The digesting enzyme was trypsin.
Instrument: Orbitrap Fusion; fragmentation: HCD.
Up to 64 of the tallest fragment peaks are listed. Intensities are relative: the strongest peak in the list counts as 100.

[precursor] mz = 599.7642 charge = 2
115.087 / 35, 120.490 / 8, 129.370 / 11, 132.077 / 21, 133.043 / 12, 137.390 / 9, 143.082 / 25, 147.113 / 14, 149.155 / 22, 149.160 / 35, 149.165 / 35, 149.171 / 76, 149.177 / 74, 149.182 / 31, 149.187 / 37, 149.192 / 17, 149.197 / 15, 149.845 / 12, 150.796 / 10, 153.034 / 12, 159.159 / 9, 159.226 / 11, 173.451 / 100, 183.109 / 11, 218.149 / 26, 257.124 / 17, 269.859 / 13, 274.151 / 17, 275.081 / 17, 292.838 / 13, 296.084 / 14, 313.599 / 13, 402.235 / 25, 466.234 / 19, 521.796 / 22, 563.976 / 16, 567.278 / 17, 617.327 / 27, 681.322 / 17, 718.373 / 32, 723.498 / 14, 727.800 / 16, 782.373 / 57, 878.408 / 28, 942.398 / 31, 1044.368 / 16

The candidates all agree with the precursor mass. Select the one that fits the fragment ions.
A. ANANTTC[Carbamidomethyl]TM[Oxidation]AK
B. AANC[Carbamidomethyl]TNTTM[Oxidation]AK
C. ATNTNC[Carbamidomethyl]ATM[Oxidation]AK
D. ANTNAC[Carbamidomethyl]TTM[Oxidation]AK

Answer B: AANC[Carbamidomethyl]TNTTM[Oxidation]AK.

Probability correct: 99%
Assignments: y1 147.113, y2 218.149, y4 466.234, y5 567.278, y6 681.322, y7 782.373, y8 942.398, b2 143.082, b3 257.124, y4-CH4SO 402.235, y6-CH4SO 617.327, y7-CH4SO 718.373, y8-CH4SO 878.408, a2 115.087, immonium C(cam) 133.043